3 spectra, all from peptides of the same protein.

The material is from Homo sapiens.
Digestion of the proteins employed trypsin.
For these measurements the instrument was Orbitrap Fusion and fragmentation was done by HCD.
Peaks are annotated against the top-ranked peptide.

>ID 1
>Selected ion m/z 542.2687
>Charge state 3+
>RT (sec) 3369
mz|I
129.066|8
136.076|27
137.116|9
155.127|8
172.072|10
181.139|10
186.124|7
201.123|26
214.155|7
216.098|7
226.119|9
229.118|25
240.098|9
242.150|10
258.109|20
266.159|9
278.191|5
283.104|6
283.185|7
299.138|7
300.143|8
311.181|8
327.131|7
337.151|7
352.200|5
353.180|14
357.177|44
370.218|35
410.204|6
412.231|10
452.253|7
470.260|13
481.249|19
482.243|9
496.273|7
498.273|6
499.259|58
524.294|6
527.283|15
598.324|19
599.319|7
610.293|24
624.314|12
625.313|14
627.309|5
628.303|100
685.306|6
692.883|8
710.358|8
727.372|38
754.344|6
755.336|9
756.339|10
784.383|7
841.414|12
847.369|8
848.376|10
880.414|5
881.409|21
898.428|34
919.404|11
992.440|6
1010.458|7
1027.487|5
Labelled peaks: 129.066 -> int(GA); 137.116 -> y1-H2O; 155.127 -> y1; 172.072 -> int(GN); 201.123 -> a2; 214.155 -> int(QL-CO); 216.098 -> int(SQ); 229.118 -> b2; 240.098 -> int(EQ-H2O); 242.150 -> int(QL); 258.109 -> int(EQ); 266.159 -> y2-NH3; 283.185 -> y2; 357.177 -> b3; 370.218 -> y3; 452.253 -> b4-H2O; 470.260 -> b4; 481.249 -> y4-H2O; 499.259 -> y4; 527.283 -> b5; 598.324 -> b6; 610.293 -> y5-H2O; 628.303 -> y5; 784.383 -> b8; 841.414 -> y7; 880.414 -> b9-H2O; 881.409 -> b9-NH3; 898.428 -> b9; 1010.458 -> y9-NH3; 1027.487 -> y9
Sequence: VEQLGAEGNVEESQK(+8)
Reliability: 99%

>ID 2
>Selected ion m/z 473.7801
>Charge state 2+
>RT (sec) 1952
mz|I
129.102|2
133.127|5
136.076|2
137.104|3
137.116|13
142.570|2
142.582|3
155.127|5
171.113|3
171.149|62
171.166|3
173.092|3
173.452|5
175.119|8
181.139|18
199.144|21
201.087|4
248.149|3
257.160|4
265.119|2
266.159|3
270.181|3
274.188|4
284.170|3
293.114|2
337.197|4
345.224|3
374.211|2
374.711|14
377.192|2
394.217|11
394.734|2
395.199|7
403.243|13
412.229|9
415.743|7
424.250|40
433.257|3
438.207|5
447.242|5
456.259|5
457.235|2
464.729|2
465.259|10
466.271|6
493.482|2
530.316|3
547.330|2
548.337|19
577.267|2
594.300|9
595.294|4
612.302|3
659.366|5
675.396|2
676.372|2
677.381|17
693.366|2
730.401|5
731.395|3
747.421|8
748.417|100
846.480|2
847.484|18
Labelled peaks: 137.116 -> y1-H2O; 155.127 -> y1; 171.113 -> int(VA); 171.149 -> a2; 173.092 -> int(AE-CO); 199.144 -> b2; 201.087 -> int(AE); 266.159 -> y2-H2O; 270.181 -> b3; 284.170 -> y2; 337.197 -> int(AEK(+8)); 374.711 -> y6²⁺; 394.217 -> y3-H2O; 395.199 -> y3-NH3; 412.229 -> y3; 424.250 -> y7²⁺; 548.337 -> y4; 659.366 -> y5-H2O; 677.381 -> y5; 730.401 -> y6-H2O; 731.395 -> y6-NH3; 748.417 -> y6; 847.484 -> y7
Sequence: VVAEK(+8)QEK(+8)
Reliability: 99%

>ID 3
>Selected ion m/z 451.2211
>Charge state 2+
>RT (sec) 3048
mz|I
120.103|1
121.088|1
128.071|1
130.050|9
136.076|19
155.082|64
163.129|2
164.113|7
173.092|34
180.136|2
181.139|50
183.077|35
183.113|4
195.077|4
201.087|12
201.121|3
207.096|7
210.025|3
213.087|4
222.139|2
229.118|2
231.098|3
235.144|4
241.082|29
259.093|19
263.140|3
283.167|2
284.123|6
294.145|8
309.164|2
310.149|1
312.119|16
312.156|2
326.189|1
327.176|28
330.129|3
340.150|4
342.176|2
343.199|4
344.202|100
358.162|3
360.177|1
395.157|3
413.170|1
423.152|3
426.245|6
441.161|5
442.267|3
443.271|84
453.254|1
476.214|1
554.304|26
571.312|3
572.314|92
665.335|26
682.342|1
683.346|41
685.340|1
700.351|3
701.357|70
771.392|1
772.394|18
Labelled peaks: 136.076 -> immonium Y; 163.129 -> y1-H2O; 164.113 -> y1-NH3; 173.092 -> a2; 181.139 -> y1; 183.077 -> b2-H2O; 201.087 -> b2; 201.121 -> int(EV-CO); 229.118 -> int(EV); 231.098 -> int(EE-CO); 235.144 -> int(VY-CO); 241.082 -> int(EE-H2O); 259.093 -> int(EE); 263.140 -> int(VY); 312.119 -> b3-H2O; 327.176 -> y2-NH3; 330.129 -> b3; 340.150 -> int(EEV-H2O); 342.176 -> y5-H2O²⁺; 344.202 -> y2; 358.162 -> int(EEV); 426.245 -> y3-NH3; 441.161 -> b4-H2O; 443.271 -> y3; 554.304 -> y4-H2O; 572.314 -> y4; 683.346 -> y5-H2O; 701.357 -> y5; 772.394 -> y6
Sequence: EAEEVYR(+6)
Reliability: 99%

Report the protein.
Putative RNA-binding protein Luc7-like 2 (LUC7L2, Q9Y383).

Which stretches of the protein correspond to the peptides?
VEQLGAEGNVEESQK (140-154), EAEEVYR (168-174), VVAEKQEK (231-238).

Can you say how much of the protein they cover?
The protein has 392 residues and they cover 30 of them (8%).